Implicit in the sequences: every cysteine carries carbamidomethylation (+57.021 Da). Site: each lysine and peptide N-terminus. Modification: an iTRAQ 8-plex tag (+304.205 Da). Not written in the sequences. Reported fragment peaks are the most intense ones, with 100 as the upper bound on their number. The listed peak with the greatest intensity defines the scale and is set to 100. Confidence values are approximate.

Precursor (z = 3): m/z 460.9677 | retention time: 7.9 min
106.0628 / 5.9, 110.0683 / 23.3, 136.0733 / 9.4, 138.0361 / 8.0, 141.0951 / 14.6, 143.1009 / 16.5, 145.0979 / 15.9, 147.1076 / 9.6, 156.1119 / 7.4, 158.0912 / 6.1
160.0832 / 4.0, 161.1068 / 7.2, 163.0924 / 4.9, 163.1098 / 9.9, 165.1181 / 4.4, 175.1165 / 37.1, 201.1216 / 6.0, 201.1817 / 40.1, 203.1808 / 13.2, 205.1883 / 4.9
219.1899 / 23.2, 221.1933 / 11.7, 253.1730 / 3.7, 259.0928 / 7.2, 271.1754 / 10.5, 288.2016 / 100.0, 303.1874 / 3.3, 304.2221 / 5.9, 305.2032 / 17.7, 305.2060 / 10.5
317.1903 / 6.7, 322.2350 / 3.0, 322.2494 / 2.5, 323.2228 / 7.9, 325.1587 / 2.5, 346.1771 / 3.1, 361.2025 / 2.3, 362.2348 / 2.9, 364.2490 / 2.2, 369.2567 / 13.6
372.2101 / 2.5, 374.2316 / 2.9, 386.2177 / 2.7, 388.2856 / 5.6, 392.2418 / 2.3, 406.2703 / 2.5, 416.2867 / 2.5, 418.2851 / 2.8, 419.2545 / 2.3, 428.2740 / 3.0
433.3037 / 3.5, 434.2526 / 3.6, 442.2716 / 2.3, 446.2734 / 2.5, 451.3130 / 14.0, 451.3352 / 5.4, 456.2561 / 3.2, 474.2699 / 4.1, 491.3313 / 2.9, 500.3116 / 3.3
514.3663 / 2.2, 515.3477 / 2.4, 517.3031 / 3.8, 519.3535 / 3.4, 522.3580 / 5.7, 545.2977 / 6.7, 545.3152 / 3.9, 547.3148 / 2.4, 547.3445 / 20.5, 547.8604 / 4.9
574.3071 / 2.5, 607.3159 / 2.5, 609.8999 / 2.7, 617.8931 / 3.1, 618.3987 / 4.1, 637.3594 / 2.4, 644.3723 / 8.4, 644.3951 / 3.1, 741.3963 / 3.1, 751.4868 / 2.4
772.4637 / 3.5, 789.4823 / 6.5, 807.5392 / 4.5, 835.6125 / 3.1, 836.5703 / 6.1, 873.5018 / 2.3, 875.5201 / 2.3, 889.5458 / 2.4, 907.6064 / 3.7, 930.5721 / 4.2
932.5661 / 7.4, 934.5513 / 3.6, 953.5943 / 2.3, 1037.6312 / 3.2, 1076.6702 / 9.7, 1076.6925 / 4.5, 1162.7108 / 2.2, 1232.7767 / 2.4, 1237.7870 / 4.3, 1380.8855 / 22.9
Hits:
- KVAADLR [0.98]
Mods: only the fixed ones
Intensity explained: 30%
Backbone bonds with an ion: 5 of 6
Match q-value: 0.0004
Stretches of unproven order: A4-D5
Matched peaks: 158.09 y1-NH3 | 175.12 y1 | 271.18 y2-NH3 | 288.20 y2 | 369.26 b1 2+ | 456.26 y4-H2O | 474.27 y4 | 545.30 y5 | 547.34 b5 2+ | 644.37 y6 | 836.57 b2 | 907.61 b3 | 1076.67 b5-NH3

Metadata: The sample comes from Arachis hypogaea. Conditions of this sample: run type: fraction series; material: shell; extract: high-pH reversed-phase peptide fraction; itraq channels: mixed treatment conditions. The peptides come from proteins digested with trypsin. Data were collected on TripleTOF 5600.